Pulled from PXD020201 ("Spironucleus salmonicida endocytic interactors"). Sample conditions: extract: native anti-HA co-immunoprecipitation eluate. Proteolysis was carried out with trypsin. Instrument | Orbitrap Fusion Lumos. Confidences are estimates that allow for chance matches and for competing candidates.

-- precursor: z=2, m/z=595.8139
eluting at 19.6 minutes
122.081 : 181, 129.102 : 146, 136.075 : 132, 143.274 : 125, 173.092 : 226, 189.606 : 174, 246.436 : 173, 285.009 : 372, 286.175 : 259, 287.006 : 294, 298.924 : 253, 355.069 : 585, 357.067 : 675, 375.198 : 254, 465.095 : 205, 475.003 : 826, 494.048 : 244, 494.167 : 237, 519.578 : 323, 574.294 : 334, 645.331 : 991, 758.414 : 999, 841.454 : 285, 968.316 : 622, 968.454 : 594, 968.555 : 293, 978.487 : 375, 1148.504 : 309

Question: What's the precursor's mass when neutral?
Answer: Evaluating 2 × (m/z − 1.00728) gives 1189.613 Da.

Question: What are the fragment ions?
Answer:
- y3, 375.198
- y5, 574.294
- y6, 645.331
- y7, 758.414
- b2, 173.092
- b3, 286.175
- y1-18, 129.102
- y8-64, 841.454

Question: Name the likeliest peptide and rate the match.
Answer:
1. TALM[+15.9949]IAAQNNK	99%

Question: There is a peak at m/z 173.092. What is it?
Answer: The signal at m/z 173.092 corresponds to b2, namely the first 2 residues (TA), charge 1+.

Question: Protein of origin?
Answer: Ankyrin repeat-containing protein (SS50377_18810, V6LLZ0), residues 33 to 43.

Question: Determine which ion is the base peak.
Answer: m/z 758.414 is assigned as y7, that is, the last 7 residues (IAAQNNK), charge 1+.